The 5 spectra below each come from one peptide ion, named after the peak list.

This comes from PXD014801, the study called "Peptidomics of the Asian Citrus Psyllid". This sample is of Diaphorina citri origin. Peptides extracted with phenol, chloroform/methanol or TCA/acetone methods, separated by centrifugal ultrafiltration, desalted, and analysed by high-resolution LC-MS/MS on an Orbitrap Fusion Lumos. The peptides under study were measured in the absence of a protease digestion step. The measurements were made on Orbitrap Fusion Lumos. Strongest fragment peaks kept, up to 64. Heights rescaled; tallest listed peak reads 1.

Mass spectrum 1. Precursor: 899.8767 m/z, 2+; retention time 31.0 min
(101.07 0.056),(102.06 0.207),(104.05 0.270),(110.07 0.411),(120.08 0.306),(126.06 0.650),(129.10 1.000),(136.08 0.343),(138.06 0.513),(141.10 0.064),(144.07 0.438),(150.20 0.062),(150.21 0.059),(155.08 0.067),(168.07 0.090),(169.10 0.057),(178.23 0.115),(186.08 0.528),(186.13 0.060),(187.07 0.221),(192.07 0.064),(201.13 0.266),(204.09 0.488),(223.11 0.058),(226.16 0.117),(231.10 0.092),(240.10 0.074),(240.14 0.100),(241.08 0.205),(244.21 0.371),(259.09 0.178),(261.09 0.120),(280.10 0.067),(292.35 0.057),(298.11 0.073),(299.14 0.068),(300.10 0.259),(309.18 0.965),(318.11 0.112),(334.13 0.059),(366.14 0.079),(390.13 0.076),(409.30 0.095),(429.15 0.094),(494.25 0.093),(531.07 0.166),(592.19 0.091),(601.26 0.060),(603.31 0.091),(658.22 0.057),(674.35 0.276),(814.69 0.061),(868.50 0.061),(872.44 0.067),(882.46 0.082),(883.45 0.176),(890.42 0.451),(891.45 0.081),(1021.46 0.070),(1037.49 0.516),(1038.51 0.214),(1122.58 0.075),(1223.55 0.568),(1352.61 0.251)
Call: EGMEEGEFSEAREDLA
Match probability: 99%
Calculated monoisotopic mass: 1797.7363 Da | Mass error: +1.4 ppm | Intensity explained: 28%
Peak identities: 102.06 a1 | 104.05 M immonium | 120.08 F immonium | 187.07 b2 | 300.10 b3-H2O | 318.11 b3 | 390.13 int. MEE | 429.15 b4-H2O | 603.31 y5 | 674.35 y6 | 890.42 y8 | 1037.49 y9 | 1223.55 y11 | 1352.61 y12

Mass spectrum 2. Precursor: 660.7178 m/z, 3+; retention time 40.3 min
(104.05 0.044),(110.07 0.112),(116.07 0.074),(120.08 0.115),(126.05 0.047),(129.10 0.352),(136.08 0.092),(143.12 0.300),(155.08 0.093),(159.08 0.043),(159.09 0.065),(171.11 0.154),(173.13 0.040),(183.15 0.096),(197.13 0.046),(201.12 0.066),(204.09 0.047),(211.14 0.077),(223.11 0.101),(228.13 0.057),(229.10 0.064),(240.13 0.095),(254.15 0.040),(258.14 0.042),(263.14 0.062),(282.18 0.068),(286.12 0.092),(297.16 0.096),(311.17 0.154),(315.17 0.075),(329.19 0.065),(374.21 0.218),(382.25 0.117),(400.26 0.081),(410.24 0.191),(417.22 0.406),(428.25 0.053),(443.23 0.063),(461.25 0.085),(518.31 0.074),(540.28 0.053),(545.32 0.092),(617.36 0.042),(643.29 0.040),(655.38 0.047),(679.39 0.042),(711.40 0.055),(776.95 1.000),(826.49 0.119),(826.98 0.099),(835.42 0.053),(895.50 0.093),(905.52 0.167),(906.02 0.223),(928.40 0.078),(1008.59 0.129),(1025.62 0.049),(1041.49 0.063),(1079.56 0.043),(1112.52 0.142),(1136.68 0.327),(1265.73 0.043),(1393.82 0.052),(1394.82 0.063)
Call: GIGTVPVGRVETGVIKPGML
Match probability: 90%
Calculated monoisotopic mass: 1979.1238 Da | Mass error: +3.9 ppm | Intensity explained: 47%
Peak identities: 104.05 M immonium | 143.12 a2 | 171.11 b2 | 228.13 b3 | 240.13 int. GTV-H2O | 254.15 int. PVG | 258.14 int. GTV | 263.14 y2 | 286.12 int. PGM | 311.17 b4-H2O | 329.19 b4 | 400.26 a5 | 410.24 b5-H2O | 417.22 y4 | 428.25 b5 | 545.32 y5 | 776.95 y15²⁺ | 826.49 y16²⁺ | 905.52 y18²⁺ | 906.02 y18²⁺ 13C

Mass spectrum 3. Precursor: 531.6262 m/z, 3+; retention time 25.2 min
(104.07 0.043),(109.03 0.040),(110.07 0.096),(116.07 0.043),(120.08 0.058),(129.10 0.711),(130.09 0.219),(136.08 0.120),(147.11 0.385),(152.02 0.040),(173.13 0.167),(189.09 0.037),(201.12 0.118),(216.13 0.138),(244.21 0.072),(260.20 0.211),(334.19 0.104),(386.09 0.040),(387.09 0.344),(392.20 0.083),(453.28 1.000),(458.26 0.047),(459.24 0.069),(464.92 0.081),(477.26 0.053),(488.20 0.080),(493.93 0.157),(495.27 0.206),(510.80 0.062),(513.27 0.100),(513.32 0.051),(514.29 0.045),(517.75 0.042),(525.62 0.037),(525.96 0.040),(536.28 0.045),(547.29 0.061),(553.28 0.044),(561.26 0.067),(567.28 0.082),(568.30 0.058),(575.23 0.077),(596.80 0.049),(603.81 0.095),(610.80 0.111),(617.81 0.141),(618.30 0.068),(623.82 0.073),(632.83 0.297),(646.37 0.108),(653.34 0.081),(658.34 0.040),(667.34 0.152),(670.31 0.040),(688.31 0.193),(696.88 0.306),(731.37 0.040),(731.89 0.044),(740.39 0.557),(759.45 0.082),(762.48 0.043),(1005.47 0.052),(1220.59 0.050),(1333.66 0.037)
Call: LSKEDDVRQYVIK
Match probability: 99%
Calculated monoisotopic mass: 1591.8570 Da | Mass error: -0.1 ppm | Intensity explained: 68%
Peak identities: 129.10 y1-H2O | 130.09 y1-NH3 | 136.08 Y immonium | 147.11 y1 | 173.13 a2 | 201.12 b2 | 216.13 int. SK | 260.20 y2 | 453.28 y7²⁺ | 458.26 b4 | 464.92 y11³⁺ | 488.20 int. KEDD | 493.93 y12³⁺ | 510.80 y8²⁺ | 525.62 precursor-H2O³⁺ | 525.96 precursor-H2O³⁺ 13C | 536.28 b9²⁺ | 547.29 int. VRQY | 568.30 y9²⁺ | 617.81 b10²⁺ | 623.82 y10-H2O²⁺ | 632.83 y10²⁺ | 658.34 b11-H2O²⁺ | 667.34 b11²⁺ | 670.31 b6-H2O | 688.31 b6 | 696.88 y11²⁺ | 740.39 y12²⁺ | 1333.66 b11

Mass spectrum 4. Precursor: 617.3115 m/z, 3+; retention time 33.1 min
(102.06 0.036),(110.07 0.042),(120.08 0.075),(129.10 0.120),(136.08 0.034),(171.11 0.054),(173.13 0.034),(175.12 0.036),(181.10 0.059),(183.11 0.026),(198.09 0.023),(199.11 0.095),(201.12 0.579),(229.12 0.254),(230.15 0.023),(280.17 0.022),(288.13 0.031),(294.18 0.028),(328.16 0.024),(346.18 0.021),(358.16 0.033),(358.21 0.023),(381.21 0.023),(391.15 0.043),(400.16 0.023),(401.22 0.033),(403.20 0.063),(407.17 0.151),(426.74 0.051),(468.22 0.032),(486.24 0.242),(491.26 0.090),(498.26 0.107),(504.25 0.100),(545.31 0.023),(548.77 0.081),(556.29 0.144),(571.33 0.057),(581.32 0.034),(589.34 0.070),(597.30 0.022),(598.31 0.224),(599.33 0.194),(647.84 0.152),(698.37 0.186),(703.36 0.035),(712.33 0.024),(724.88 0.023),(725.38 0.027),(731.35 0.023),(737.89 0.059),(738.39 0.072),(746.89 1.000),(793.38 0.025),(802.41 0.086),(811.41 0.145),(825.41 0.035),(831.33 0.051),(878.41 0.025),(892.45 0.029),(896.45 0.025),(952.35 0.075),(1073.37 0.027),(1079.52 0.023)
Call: DLEPTVVDEVRTGTYR
Match probability: 99%
Calculated monoisotopic mass: 1848.9218 Da | Mass error: -4.9 ppm | Intensity explained: 61%
Peak identities: 102.06 E immonium | 136.08 Y immonium | 171.11 int. PT-CO | 175.12 y1 | 181.10 int. PT-H2O | 199.11 int. PT | 201.12 a2 | 229.12 b2 | 426.74 y7²⁺ | 491.26 y8²⁺ | 498.26 y13³⁺ | 548.77 y9²⁺ | 597.30 y5 | 598.31 y10²⁺ | 647.84 y11²⁺ | 698.37 y12²⁺ | 737.89 y13-H2O²⁺ | 738.39 y13-NH3²⁺ | 746.89 y13²⁺ | 802.41 y14-H2O²⁺ | 811.41 y14²⁺ | 1079.52 b10-H2O

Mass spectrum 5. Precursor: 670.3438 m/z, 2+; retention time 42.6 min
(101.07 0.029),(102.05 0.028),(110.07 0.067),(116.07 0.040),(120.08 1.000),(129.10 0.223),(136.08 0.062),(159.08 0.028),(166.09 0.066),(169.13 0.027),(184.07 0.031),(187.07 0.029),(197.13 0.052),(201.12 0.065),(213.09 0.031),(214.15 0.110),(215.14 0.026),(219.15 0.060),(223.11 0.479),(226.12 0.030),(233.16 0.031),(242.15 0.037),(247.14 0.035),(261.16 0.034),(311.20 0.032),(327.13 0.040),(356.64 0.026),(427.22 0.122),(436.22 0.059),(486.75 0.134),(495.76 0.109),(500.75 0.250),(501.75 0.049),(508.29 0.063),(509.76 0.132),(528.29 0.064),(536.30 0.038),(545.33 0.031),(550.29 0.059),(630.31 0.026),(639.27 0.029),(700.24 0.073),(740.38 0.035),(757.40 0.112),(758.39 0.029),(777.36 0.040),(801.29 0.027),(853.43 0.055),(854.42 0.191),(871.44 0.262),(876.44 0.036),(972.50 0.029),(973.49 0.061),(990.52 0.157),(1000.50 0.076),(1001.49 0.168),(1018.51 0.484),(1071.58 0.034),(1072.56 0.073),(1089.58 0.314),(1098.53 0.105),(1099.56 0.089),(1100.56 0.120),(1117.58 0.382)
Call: QIFRPDNFVFG
Match probability: 95%
Calculated monoisotopic mass: 1338.6721 Da | Mass error: +0.7 ppm | Intensity explained: 74%
Peak identities: 101.07 a1 | 120.08 F immonium | 213.09 int. PD | 214.15 a2 | 219.15 int. FV-CO | 223.11 y2 | 233.16 int. IF-CO | 242.15 b2 | 247.14 int. FV | 261.16 int. IF | 327.13 int. PDN | 427.22 b7-H2O²⁺ | 436.22 b7²⁺ | 500.75 b8-H2O²⁺ | 509.76 b8²⁺ | 528.29 b4-NH3 | 550.29 b9-H2O²⁺ | 740.38 b6-NH3 | 757.40 b6 | 777.36 y7-H2O | 853.43 b7-H2O | 854.42 b7-NH3 | 871.44 b7 | 990.52 a8 | 1000.50 b8-H2O | 1001.49 b8-NH3 | 1018.51 b8 | 1089.58 a9 | 1098.53 y9 | 1100.56 b9-NH3 | 1117.58 b9